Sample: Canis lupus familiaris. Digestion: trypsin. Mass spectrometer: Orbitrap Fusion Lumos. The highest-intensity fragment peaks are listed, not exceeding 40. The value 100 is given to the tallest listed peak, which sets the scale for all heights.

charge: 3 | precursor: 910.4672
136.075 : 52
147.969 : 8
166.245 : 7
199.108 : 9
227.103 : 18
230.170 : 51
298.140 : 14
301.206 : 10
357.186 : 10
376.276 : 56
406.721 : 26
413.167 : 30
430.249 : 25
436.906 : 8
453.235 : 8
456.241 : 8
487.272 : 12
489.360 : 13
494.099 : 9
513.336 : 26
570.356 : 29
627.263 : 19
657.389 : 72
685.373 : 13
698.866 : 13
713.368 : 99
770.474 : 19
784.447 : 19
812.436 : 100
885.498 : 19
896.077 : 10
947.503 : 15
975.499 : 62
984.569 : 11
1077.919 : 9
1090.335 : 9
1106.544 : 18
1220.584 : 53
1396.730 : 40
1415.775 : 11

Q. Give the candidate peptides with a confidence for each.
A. [+229.1629]-AEGPEVYMNLPEADVDISGHK[+229.1629] (prob. 0.99)

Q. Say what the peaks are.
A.
| m/z | ion |
|---|---|
| 136.075 | immonium Y |
| 199.108 | int(PE-28) |
| 227.103 | int(PE) |
| 230.170 | cleaved tag |
| 298.140 | int(PEA) |
| 301.206 | b1 |
| 376.276 | y1 |
| 413.167 | int(EGPE) |
| 430.249 | b2 |
| 487.272 | b3 |
| 513.336 | y2 |
| 570.356 | y3 |
| 627.263 | int(PEADVD) |
| 657.389 | y4 |
| 685.373 | a5 |
| 698.866 | y11^2 |
| 713.368 | b5 |
| 770.474 | y5 |
| 784.447 | a6 |
| 812.436 | b6 |
| 885.498 | y6 |
| 947.503 | a7 |
| 975.499 | b7 |
| 984.569 | y7 |
| 1106.544 | b8 |
| 1220.584 | b9 |
| 1396.730 | y11 |

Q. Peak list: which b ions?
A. b1, b2, b3, b5, b6, b7, b8 and b9.

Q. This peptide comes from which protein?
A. AHNAK nucleoprotein (AHNAK, A0A8C0MJ24), residues 763 to 783; the same sequence is also encoded elsewhere (other genes: 2).